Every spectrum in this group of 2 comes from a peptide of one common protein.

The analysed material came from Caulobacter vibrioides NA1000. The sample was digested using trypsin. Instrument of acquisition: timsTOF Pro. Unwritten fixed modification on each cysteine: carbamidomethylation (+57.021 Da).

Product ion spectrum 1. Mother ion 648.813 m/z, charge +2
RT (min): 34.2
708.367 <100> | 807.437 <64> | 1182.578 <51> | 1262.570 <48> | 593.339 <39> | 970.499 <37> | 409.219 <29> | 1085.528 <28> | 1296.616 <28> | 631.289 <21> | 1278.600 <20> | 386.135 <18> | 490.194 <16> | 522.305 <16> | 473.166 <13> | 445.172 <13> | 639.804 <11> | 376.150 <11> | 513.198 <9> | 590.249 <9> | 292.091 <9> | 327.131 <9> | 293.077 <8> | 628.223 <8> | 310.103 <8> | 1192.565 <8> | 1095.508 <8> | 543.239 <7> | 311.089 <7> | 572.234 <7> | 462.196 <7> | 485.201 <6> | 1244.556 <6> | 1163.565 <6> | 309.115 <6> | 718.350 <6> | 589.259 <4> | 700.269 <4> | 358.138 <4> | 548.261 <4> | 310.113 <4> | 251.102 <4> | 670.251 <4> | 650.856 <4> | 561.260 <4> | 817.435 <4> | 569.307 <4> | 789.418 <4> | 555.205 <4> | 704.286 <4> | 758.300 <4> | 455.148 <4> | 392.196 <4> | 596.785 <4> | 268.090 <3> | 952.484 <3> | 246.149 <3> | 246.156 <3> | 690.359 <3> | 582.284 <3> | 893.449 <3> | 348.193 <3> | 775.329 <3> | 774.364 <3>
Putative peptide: NPDYVDALYAR, probability 99%
Peak labels:
708.367 <100> <y6> | 807.437 <64> <y7> | 1182.578 <51> <y10> | 1262.570 <48> <unknown> | 593.339 <39> <y5> | 970.499 <37> <y8> | 409.219 <29> <y3> | 1085.528 <28> <y9> | 1296.616 <28> <precursor> | 631.289 <21> <unknown> | 1278.600 <20> <unknown> | 386.135 <18> <unknown> | 490.194 <16> <b4> | 522.305 <16> <y4> | 473.166 <13> <b4-NH3> | 445.172 <13> <unknown> | 639.804 <11> <precursor-H2O(2+)> | 376.150 <11> <internal PDY> | 513.198 <9> <unknown> | 590.249 <9> <internal PDYVD> | 292.091 <9> <unknown> | 327.131 <9> <b3> | 293.077 <8> <unknown> | 628.223 <8> <unknown> | 310.103 <8> <b3-NH3> | 1192.565 <8> <unknown> | 1095.508 <8> <unknown> | 543.239 <7> <unknown> | 311.089 <7> <unknown> | 572.234 <7> <b5-NH3> | 462.196 <7> <a4> | 485.201 <6> <unknown> | 1244.556 <6> <unknown> | 1163.565 <6> <unknown> | 309.115 <6> <b3-H2O> | 718.350 <6> <unknown> | 589.259 <4> <b5> | 700.269 <4> <unknown> | 358.138 <4> <unknown> | 548.261 <4> <unknown> | 310.113 <4> <unknown> | 251.102 <4> <unknown> | 670.251 <4> <unknown> | 650.856 <4> <unknown> | 561.260 <4> <unknown> | 817.435 <4> <unknown> | 569.307 <4> <unknown> | 789.418 <4> <y7-H2O> | 555.205 <4> <unknown> | 704.286 <4> <b6> | 758.300 <4> <b7-NH3> | 455.148 <4> <unknown> | 392.196 <4> <y3-NH3> | 596.785 <4> <unknown> | 268.090 <3> <unknown> | 952.484 <3> <y8-H2O> | 246.149 <3> <unknown> | 246.156 <3> <y2> | 690.359 <3> <y6-H2O> | 582.284 <3> <unknown> | 893.449 <3> <unknown> | 348.193 <3> <internal ALY> | 775.329 <3> <b7> | 774.364 <3> <unknown>

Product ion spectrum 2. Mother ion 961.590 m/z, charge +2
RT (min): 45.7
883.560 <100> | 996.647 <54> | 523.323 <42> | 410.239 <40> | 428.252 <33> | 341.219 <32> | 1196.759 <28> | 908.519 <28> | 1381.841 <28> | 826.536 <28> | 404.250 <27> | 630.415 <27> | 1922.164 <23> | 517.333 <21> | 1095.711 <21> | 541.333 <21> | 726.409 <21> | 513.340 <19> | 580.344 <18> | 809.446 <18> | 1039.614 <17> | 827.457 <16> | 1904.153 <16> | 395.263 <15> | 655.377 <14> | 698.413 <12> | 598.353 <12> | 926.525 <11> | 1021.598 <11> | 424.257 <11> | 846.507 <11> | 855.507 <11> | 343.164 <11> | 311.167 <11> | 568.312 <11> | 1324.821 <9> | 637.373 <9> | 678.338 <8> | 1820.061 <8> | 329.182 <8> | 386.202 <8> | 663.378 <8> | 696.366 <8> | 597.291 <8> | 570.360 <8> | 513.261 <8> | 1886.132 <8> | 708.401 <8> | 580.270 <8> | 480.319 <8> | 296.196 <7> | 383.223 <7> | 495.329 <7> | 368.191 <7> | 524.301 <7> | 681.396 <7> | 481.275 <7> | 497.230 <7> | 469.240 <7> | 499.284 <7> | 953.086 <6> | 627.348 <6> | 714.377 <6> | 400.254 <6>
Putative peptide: LVQSLGGATVIGPVLLGLSK, probability 99%
Peak labels:
883.560 <100> <y9> | 996.647 <54> <y10> | 523.323 <42> <b5-H2O> | 410.239 <40> <b4-H2O> | 428.252 <33> <b4> | 341.219 <32> <b3> | 1196.759 <28> <y12> | 908.519 <28> <b10-H2O> | 1381.841 <28> <y15> | 826.536 <28> <y8> | 404.250 <27> <y4> | 630.415 <27> <y6> | 1922.164 <23> <precursor> | 517.333 <21> <y5> | 1095.711 <21> <y11> | 541.333 <21> <b5> | 726.409 <21> <b8> | 513.340 <19> <a5> | 580.344 <18> <b6-H2O> | 809.446 <18> <b9-H2O> | 1039.614 <17> <b11> | 827.457 <16> <b9> | 1904.153 <16> <unknown> | 395.263 <15> <unknown> | 655.377 <14> <b7> | 698.413 <12> <a8> | 598.353 <12> <b6> | 926.525 <11> <b10> | 1021.598 <11> <b11-H2O> | 424.257 <11> <unknown> | 846.507 <11> <y18-H2O(2+)> | 855.507 <11> <y18(2+)> | 343.164 <11> <unknown> | 311.167 <11> <unknown> | 568.312 <11> <unknown> | 1324.821 <9> <y14> | 637.373 <9> <b7-H2O> | 678.338 <8> <unknown> | 1820.061 <8> <unknown> | 329.182 <8> <internal QSL> | 386.202 <8> <internal QSLG> | 663.378 <8> <unknown> | 696.366 <8> <unknown> | 597.291 <8> <unknown> | 570.360 <8> <a6> | 513.261 <8> <unknown> | 1886.132 <8> <unknown> | 708.401 <8> <b8-H2O> | 580.270 <8> <unknown> | 480.319 <8> <internal PVLLG> | 296.196 <7> <unknown> | 383.223 <7> <unknown> | 495.329 <7> <unknown> | 368.191 <7> <unknown> | 524.301 <7> <b5-NH3> | 681.396 <7> <unknown> | 481.275 <7> <unknown> | 497.230 <7> <unknown> | 469.240 <7> <unknown> | 499.284 <7> <unknown> | 953.086 <6> <precursor-NH3(2+)> | 627.348 <6> <unknown> | 714.377 <6> <unknown> | 400.254 <6> <a4>

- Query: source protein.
  NADP-dependent malic enzyme (CCNA_03663, A0A0H3CFK2).

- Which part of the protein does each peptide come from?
  NPDYVDALYAR (515-525), LVQSLGGATVIGPVLLGLSK (715-734).

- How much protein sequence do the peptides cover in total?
  4% (31 of 766 residues).